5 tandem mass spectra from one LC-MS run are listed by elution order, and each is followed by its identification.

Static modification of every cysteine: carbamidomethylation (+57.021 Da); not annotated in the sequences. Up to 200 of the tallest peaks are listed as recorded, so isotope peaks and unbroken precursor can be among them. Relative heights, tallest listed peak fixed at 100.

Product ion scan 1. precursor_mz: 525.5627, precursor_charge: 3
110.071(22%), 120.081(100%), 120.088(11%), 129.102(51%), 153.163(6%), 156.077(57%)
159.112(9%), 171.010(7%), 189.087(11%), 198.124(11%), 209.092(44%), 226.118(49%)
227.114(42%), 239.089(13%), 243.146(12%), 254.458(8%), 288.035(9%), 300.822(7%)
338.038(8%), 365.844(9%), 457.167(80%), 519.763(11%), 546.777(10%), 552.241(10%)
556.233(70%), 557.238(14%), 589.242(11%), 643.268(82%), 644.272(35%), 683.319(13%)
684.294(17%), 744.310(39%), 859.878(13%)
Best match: NKPDN(deam)GGFTSVDDAH
Probability correct: 0.98
Runners-up: none found
Modifications: deamidation on N5
Theoretical neutral mass: 1573.6645 Da
Species: Homo sapiens
Order taken from the database: N1-K2, P3-G7
Annotation:
  120.081 immonium F
  643.268 y6
  457.167 y4
  556.233 y5
  156.077 y1
  226.118 b2-NH3
  227.114 y2
  744.310 y7
  644.272 y6 isotope
  110.071 immonium H
  684.294 b7
  557.238 y5 isotope
  243.146 b2
  189.087 int. TS
  552.241 b5-H2O

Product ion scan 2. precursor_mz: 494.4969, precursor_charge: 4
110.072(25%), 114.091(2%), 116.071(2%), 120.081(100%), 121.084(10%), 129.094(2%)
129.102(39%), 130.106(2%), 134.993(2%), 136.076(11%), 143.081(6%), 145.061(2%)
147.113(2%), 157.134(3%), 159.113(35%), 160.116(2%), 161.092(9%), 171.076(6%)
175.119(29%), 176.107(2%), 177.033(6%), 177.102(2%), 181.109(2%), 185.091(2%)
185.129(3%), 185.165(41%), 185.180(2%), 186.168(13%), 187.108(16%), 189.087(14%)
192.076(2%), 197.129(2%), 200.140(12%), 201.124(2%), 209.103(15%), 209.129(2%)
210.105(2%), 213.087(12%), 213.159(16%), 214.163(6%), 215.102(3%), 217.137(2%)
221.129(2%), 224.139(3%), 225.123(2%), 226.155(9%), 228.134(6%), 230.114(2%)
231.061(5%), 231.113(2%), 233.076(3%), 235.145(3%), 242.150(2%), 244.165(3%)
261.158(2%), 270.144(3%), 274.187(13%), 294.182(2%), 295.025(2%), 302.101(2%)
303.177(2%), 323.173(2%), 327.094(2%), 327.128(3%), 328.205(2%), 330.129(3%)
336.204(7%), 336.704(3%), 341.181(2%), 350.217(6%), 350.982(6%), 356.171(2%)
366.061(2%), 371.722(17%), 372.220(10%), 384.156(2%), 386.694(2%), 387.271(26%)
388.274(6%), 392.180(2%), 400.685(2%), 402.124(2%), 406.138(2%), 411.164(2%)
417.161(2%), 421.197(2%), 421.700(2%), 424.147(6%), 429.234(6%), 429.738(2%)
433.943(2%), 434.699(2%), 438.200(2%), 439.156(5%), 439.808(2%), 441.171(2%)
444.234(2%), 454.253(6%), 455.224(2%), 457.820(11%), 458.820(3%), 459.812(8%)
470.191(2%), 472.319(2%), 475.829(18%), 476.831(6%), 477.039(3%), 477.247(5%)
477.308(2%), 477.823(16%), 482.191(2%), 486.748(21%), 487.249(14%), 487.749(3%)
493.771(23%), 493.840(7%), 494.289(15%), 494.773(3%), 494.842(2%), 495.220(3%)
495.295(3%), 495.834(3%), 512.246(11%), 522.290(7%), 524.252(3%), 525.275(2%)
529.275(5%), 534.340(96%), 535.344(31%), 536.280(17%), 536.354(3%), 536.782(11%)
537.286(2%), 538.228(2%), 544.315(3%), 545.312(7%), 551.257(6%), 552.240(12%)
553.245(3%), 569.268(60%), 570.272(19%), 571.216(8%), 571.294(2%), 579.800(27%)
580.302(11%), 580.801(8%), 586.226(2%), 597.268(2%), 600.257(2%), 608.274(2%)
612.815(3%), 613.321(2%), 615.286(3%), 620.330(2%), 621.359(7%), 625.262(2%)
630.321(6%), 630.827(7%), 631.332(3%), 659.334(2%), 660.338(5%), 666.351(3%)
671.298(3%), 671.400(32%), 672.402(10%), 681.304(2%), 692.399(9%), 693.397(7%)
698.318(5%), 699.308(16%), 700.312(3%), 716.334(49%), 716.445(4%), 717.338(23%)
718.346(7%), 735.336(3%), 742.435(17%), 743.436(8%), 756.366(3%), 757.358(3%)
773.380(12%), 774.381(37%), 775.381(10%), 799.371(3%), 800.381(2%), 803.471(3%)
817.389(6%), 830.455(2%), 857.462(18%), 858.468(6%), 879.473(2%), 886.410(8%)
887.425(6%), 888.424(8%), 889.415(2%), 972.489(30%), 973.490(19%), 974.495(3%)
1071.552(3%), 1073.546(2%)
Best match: KPDNGGFTSVDDAHFLVR
Probability correct: 0.99
Runners-up: none found
Modifications: none
Theoretical neutral mass: 1973.9595 Da
Species: Homo sapiens
Order taken from the database: K1-P2
Annotation:
  120.081 immonium F
  534.340 y4
  569.268 b6
  716.334 b7
  185.165 int. LV-CO
  159.113 int. SV-CO
  671.400 y5
  535.344 y4 isotope
  972.489 y8
  175.119 y1
  579.800 y10 2+
  387.271 y3
  110.072 immonium H
  717.338 b7 isotope
  486.748 y8 2+
  570.272 b6 isotope
  973.490 y8 isotope
  857.462 y7
  371.722 y6 2+
  536.280 y9 2+
  742.435 y6
  213.159 int. LV
  699.308 b7-NH3
  187.108 int. SV
  209.103 int. AH
  487.249 y8 2+ isotope
  189.087 int. TS
  274.187 y2
  186.168 int. LV-CO isotope
  552.240 b6-NH3
  213.087 int. PD
  580.302 y10 2+ isotope
  536.782 y9 2+ isotope
  512.246 b5
  672.402 y5 isotope
  372.220 y6 2+ isotope
  121.084 immonium F isotope
  226.155 b2
  161.092 int. TS-CO
  743.436 y6 isotope
  580.801 y10 2+ 2nd isotope
  886.410 b9-H2O
  336.204 y5 2+
  718.346 b7 2nd isotope
  630.827 y11 2+ isotope
  388.274 y3 isotope
  630.321 y11 2+
  858.468 y7 isotope
  429.234 y7 2+
  214.163 int. LV isotope
  171.076 int. TS-H2O
  817.389 b8
  551.257 b6-H2O
  439.156 int. DDAH
  231.061 int. DD
  698.318 b7-H2O
  487.749 y8 2+ 2nd isotope
  700.312 b7-NH3 isotope
  974.495 y8 2nd isotope
  330.129 int. VDD
  336.704 y5 2+ isotope
  631.332 y11 2+ 2nd isotope
  553.245 b6-NH3 isotope
  215.102 int. VD
  799.371 b8-H2O
  1071.552 y9
  327.128 int. PDN
  356.171 int. AHF
  800.381 b8-H2O isotope
  341.181 b3
  429.738 y7 2+ isotope
  185.091 int. PD-CO
  455.224 b4
  160.116 int. SV-CO isotope
  323.173 b3-H2O
  438.200 b4-NH3
  537.286 y9 2+ 2nd isotope
  181.109 int. AH-CO
  400.685 b8-NH3 2+
  210.105 int. AH isotope
  441.171 int. PDNGG
  417.161 int. SVDD
  209.129 b2-NH3
  261.158 int. FL

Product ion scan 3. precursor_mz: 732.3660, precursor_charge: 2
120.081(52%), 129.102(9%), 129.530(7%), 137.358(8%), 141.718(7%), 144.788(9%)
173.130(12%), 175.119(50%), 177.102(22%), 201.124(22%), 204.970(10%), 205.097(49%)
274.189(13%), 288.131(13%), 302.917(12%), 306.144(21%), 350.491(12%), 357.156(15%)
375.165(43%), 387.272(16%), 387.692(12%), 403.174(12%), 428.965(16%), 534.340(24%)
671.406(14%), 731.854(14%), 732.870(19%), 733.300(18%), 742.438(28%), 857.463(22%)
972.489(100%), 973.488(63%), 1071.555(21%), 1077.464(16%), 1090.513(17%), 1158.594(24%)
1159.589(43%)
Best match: GFTSVDDAHFLVR
Probability correct: 0.99
Runners-up: none found
Modifications: none
Theoretical neutral mass: 1462.7205 Da
Species: Homo sapiens
Order taken from the database: G1-F2
Annotation:
  972.489 y8
  973.488 y8 isotope
  120.081 immonium F
  175.119 y1
  205.097 b2
  375.165 b4-H2O
  742.438 y6
  1158.594 y10
  534.340 y4
  857.463 y7
  177.102 a2
  306.144 b3
  1071.555 y9
  1077.464 b10
  387.272 y3
  671.406 y5
  274.189 y2
  288.131 b3-H2O

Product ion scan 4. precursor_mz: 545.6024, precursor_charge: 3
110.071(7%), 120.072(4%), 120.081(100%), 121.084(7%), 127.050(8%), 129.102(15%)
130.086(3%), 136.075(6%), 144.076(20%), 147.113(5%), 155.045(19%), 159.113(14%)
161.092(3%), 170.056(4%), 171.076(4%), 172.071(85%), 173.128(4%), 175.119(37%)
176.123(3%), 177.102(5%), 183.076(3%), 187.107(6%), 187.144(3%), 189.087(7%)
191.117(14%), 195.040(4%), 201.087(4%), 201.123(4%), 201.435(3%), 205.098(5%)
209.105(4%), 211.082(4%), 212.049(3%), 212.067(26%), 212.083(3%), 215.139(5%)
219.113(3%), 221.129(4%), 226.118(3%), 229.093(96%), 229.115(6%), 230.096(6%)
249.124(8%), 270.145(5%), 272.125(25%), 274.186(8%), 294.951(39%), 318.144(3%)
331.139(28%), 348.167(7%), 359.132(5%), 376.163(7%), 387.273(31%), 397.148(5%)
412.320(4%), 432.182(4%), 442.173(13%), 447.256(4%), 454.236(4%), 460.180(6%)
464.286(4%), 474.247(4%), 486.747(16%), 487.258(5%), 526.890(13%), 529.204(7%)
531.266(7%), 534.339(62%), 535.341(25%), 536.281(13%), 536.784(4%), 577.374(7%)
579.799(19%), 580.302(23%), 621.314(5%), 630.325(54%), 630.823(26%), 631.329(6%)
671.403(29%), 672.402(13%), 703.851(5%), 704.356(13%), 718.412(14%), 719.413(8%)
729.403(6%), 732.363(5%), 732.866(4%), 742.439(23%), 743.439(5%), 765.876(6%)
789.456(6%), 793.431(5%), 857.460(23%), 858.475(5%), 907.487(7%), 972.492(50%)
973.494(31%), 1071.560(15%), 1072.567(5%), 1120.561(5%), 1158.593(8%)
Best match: NGGFTSVDDAHFLVR
Probability correct: 0.99
Runners-up: none found
Modifications: none
Theoretical neutral mass: 1633.7849 Da
Species: Homo sapiens
Order taken from the database: N1-G2
Annotation:
  120.081 immonium F
  229.093 b3
  172.071 b2
  534.339 y4
  630.325 y11 2+
  972.492 y8
  175.119 y1
  973.494 y8 isotope
  387.273 y3
  671.403 y5
  212.067 b3-NH3
  630.823 y11 2+ isotope
  535.341 y4 isotope
  742.439 y6
  857.460 y7
  580.302 y10 2+ isotope
  144.076 a2
  155.045 b2-NH3
  579.799 y10 2+
  486.747 y8 2+
  1071.560 y9
  159.113 int. SV-CO
  536.281 y9 2+
  672.402 y5 isotope
  1158.593 y10
  249.124 int. FT
  274.186 y2
  121.084 immonium F isotope
  110.071 immonium H
  348.167 a4
  189.087 int. TS
  376.163 b4
  631.329 y11 2+ 2nd isotope
  460.180 b5-NH3
  187.107 int. SV
  230.096 b3 isotope
  743.439 y6 isotope
  732.363 y13 2+
  205.098 int. GF
  703.851 y12 2+
  177.102 int. GF-CO
  1072.567 y9 isotope
  359.132 b4-NH3
  621.314 y11-H2O 2+
  536.784 y9 2+ isotope
  171.076 int. TS-H2O
  732.866 y13 2+ isotope
  221.129 int. FT-CO
  209.105 int. AH
  211.082 b3-H2O
  176.123 y1 isotope
  161.092 int. TS-CO

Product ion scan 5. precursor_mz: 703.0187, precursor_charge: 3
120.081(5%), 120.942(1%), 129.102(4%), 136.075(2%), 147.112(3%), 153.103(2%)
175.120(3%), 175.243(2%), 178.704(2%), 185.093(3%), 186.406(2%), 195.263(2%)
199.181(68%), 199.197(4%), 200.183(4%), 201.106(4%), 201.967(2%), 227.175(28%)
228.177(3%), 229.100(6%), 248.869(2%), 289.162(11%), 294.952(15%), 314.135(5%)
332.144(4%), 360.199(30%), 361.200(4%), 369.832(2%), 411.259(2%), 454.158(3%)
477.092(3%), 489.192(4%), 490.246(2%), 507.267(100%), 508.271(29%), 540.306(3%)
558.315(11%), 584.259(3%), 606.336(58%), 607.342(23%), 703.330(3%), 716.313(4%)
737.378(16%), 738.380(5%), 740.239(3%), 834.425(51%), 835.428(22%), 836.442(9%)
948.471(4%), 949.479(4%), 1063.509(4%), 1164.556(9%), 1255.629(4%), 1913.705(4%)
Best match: IITTELNSATDNPMVFANR
Probability correct: 0.99
Runners-up: none found
Modifications: none
Theoretical neutral mass: 2106.0416 Da
Species: Homo sapiens
Order taken from the database: T3-E5, L6-A9
Annotation:
  507.267 y4
  199.181 a2
  606.336 y5
  834.425 y7
  360.199 y3
  508.271 y4 isotope
  227.175 b2
  607.342 y5 isotope
  835.428 y7 isotope
  737.378 y6
  558.315 b5
  289.162 y2
  1164.556 y10
  229.100 int. PM
  738.380 y6 isotope
  314.135 int. TTE-H2O
  120.081 immonium F
  948.471 y8
  949.479 y8 isotope
  332.144 int. TTE
  1255.629 b12-H2O
  200.183 a2 isotope
  1063.509 y9
  201.106 int. PM-CO
  361.200 y3 isotope
  540.306 b5-H2O
  228.177 b2 isotope
  175.120 y1
  411.259 b4-H2O
  490.246 y4-NH3

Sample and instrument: Organism of origin: Homo sapiens. Fragmentation: HCD.